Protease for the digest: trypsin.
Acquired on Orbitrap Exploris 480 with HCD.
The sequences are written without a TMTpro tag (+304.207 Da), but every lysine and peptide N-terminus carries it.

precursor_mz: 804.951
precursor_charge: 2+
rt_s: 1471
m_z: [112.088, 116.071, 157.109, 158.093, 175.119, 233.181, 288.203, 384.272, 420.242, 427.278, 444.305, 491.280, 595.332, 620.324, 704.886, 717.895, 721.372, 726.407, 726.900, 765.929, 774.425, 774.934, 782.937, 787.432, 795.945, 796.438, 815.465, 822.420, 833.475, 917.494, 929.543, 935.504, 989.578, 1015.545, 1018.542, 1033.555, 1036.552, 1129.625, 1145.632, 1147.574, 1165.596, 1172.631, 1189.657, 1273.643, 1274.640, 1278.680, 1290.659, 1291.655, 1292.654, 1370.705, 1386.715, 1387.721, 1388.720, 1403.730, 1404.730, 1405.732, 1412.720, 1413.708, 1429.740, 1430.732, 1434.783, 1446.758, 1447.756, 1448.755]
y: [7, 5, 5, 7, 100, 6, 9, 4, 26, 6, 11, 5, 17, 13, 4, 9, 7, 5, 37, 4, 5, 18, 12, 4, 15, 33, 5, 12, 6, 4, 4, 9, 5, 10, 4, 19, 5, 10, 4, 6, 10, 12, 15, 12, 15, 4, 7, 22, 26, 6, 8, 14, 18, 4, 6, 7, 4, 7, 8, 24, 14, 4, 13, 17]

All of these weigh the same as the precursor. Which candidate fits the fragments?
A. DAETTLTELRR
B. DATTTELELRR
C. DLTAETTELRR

Selected: A, DAETTLTELRR. The b and y ions that match come to 16 for A, 12 for B and 11 for C.

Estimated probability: 0.99
Peaks accounted for: 112.09 = immonium R-NH3 | 157.11 = y1-H2O | 158.09 = y1-NH3 | 175.12 = y1 | 420.24 = b1 | 427.28 = y3-NH3 | 444.31 = y3 | 491.28 = b2 | 595.33 = y10++ | 620.32 = b3 | 717.90 = b10++ | 721.37 = b4 | 795.95 = p-H2O++ | 796.44 = p-NH3++ | 822.42 = b5 | 917.49 = b6-H2O | 935.50 = b6 | 989.58 = y8 | 1018.54 = b7-H2O | 1036.55 = b7 | 1165.60 = b8 | 1172.63 = y10-NH3 | 1189.66 = y10 | 1278.68 = b9 | 1434.78 = b10